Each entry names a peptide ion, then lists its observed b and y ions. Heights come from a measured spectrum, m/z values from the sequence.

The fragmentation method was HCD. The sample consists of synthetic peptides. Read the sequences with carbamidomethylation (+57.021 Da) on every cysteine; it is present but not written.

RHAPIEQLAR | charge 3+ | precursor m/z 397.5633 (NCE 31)
147.587, 20 b2++
175.119, 502 y1
183.106, 272 b3++
231.632, 765 b4++
246.156, 270 y2
288.174, 140 b5++
294.167, 426 b2
308.674, 16 y5++
352.696, 94 b6++
359.240, 209 y3
365.204, 1000 b3
413.743, 157 y7++
416.725, 141 b7++
487.299, 514 y4
517.791, 25 y9++
575.341, 191 b5
616.341, 863 y5
704.384, 114 b6
729.425, 147 y6
826.478, 51 y7
832.442, 42 b7

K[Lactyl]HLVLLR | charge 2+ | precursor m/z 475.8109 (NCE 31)
175.119, 1000 y1
288.203, 939 y2
338.182, 270 b2
375.753, 114 y6++
401.287, 73 y3
451.266, 112 b3
500.355, 248 y4
550.335, 21 b4
613.440, 317 y5
663.419, 26 b5
750.498, 62 y6

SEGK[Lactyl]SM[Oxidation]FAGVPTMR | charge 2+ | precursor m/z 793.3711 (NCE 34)
175.119, 870 y1
217.082, 207 b2
504.260, 1000 y4
660.350, 394 y6
731.387, 222 y7
878.455, 189 y8
1112.523, 175 y10